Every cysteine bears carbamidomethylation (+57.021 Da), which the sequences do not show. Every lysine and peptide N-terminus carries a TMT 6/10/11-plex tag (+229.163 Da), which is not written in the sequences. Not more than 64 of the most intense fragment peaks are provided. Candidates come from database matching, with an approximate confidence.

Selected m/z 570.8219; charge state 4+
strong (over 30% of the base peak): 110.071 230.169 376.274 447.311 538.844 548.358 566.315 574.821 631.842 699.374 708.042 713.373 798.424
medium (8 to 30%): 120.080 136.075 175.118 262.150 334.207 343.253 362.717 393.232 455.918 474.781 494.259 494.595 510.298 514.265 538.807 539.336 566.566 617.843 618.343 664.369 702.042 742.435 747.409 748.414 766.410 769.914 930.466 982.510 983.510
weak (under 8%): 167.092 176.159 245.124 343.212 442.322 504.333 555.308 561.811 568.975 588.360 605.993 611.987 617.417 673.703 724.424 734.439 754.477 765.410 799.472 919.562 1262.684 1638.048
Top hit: MKETAENYLGHTAK
P(correct): 99%
Lower-ranked matches: none close
Modified residues: only the fixed ones; Formula: C92[13C]12H169N22[15N]3O29S; Calculated mass: 2279.2552 Da; Matched intensity: 57%; Cleavages seen: 10 of 13; Neutral mass: 2279.258 Da
Explained peaks: 110.071 (immonium H) | 136.075 (immonium Y) | 230.169 (tag ion) | 334.207 (y(4)-18^2+) | 343.212 (y(4)^2+) | 362.717 (y(5)-18^2+) | 376.274 (y(1)) | 447.311 (y(2)) | 474.781 (b(4)^2+) | 510.298 (b(5)^2+) | 548.358 (y(3)) | 566.315 (prec-18^4+) | 566.566 (prec-17^4+) | 574.821 (b(6)^2+) | 611.987 (b(12)^3+) | 631.842 (b(7)^2+) | 713.373 (b(8)^2+) | 724.424 (y(5)-18) | 742.435 (y(5)) | 769.914 (b(9)^2+) | 798.424 (b(10)^2+) | 1262.684 (b(7))

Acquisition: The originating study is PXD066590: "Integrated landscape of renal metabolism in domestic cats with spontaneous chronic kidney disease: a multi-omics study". Organism: Felis catus. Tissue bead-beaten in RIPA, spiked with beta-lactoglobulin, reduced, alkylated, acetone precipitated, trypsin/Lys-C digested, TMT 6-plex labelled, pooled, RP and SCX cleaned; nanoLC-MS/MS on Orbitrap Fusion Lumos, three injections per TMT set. The sample: material: kidney medulla. enzyme=trypsin. Data acquired on Orbitrap Fusion Lumos.